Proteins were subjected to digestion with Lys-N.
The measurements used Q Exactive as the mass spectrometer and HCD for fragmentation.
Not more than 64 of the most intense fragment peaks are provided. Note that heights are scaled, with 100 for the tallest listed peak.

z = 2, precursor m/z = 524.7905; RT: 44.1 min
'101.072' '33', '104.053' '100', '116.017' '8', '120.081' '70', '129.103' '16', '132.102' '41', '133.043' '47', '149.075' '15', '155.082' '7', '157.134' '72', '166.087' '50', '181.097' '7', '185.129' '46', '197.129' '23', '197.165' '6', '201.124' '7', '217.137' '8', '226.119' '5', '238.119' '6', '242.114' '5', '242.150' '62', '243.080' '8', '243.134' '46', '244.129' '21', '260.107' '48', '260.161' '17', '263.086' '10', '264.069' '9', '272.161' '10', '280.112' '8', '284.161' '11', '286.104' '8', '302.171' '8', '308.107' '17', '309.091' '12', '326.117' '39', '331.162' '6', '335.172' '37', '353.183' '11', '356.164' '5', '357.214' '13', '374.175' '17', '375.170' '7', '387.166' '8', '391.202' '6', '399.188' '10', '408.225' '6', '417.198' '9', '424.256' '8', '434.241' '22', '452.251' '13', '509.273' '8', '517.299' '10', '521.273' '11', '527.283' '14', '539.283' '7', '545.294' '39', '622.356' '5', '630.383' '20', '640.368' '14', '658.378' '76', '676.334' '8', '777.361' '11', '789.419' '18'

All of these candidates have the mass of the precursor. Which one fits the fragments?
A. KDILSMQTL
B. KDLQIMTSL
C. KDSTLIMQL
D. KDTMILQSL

KDSTLIMQL, listed as C.

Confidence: firm, 99%
Ions assigned:
* 104.053 = Imm-M
* 658.378 = b6
* 242.150 = y2-H2O
* 243.134 = y2-NH3
* 132.102 = y1
* 545.294 = b5
* 101.072 = Imm-Q
* 244.129 = b2
* 630.383 = a6
* 789.419 = b7
* 374.175 = y3-NH3
* 260.161 = y2
* 527.283 = b5-H2O
* 640.368 = b6-H2O
* 284.161 = internal STL-H2O
* 517.299 = a5
* 417.198 = internal DSTL
* 302.171 = internal STL
* 391.202 = y3
* 331.162 = b3
* 226.119 = b2-H2O